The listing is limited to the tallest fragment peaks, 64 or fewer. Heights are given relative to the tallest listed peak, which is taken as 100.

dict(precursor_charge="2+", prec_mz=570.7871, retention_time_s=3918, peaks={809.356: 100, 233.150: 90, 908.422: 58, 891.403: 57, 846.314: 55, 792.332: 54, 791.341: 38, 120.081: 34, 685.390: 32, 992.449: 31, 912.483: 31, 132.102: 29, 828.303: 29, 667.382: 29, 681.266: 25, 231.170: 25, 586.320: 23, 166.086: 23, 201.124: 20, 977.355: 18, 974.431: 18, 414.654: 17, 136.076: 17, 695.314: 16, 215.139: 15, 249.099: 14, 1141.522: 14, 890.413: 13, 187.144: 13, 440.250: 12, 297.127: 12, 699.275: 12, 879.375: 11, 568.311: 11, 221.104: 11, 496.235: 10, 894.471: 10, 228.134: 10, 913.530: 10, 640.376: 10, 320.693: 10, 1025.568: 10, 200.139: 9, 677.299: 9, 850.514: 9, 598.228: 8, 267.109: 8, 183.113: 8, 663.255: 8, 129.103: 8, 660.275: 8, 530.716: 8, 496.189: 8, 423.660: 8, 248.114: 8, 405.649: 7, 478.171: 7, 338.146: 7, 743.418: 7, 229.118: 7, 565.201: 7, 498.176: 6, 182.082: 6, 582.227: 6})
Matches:
1. QHNDSLNVTL, secure
PTMs: none
Chemical formula: C47H77N15O18
Calculated mass: 1139.5571 Da
Error: +2.2 ppm
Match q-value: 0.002
Protein's organism: Homo sapiens
Measured neutral mass: 1139.560 Da
Interpreted peaks:
| m/z | ion |
|---|---|
| 132.10 | y1 |
| 233.15 | y2 |
| 582.23 | b5 |
| 695.31 | b6 |
| 809.36 | b7 |
| 908.42 | b8 |
| 215.14 | y2-H2O |
| 248.11 | b2-H2O |
| 249.10 | b2-NH3 |
| 478.17 | b4-NH3 |
| 565.20 | b5-NH3 |
| 677.30 | b6-H2O |
| 791.34 | b7-H2O |
| 792.33 | b7-NH3 |
| 890.41 | b8-H2O |
| 891.40 | b8-NH3 |
| 992.45 | b9-NH3 |
| 496.24 | b9-H2O++ |
| 183.11 | int(SL-H2O) |
| 200.14 | int(LN-CO) |
| 201.12 | int(SL) |
| 228.13 | int(LN) |
Another precursor seems to contribute: EHAMETM[Oxidation]MF (2+), giving y1 166.09, b2 267.11, y2 297.13, b3 338.15, b5 598.23, b6 699.28, b7 846.31, b8 977.36

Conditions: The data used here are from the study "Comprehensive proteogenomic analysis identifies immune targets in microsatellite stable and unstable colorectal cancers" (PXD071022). Material from Homo sapiens was analysed. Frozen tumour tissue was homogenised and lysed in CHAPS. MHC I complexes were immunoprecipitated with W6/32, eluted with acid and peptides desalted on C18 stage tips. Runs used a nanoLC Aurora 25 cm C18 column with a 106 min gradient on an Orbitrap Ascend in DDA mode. The sample: material: primary tumor tissue (colon); clinical group: colorectal adenocarcinoma; extract: HLA class I peptides (W6/32 immunoprecipitation). Take into account that no protease digestion was applied to these peptides. Run on Orbitrap Ascend.